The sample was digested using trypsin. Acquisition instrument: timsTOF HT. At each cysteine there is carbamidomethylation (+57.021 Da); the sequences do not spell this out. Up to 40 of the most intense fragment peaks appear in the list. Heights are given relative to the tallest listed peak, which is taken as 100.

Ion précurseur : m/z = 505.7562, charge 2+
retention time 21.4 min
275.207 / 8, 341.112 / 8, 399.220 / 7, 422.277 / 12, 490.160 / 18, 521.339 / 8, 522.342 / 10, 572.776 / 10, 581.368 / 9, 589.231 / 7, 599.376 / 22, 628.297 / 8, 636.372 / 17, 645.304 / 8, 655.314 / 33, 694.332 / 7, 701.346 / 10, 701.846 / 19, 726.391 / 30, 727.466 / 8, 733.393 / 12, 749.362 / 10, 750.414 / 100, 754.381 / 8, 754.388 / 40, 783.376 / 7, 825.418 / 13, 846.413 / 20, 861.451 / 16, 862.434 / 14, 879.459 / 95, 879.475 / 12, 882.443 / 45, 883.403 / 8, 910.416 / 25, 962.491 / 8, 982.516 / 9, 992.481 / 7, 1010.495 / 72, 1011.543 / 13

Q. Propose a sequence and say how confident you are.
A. MENDVFKK
Match probability: 99%

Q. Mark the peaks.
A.
y6	750.414
y7	879.459
p	1010.495
b4	490.160
y5	636.372
y7-H2O	861.451
y7-NH3	862.434
y3	422.277
y6-NH3	733.393
y2	275.207
y4	521.339
b5	589.231

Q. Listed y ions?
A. y2, y3, y4, y5, y6 and y7.

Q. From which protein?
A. T9SS C-terminal target domain-containing protein (D1631_15700, A0A3M7TNN5), residues 396 to 403 (other genes whose proteins hold it: 1).

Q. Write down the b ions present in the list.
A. b4 and b5.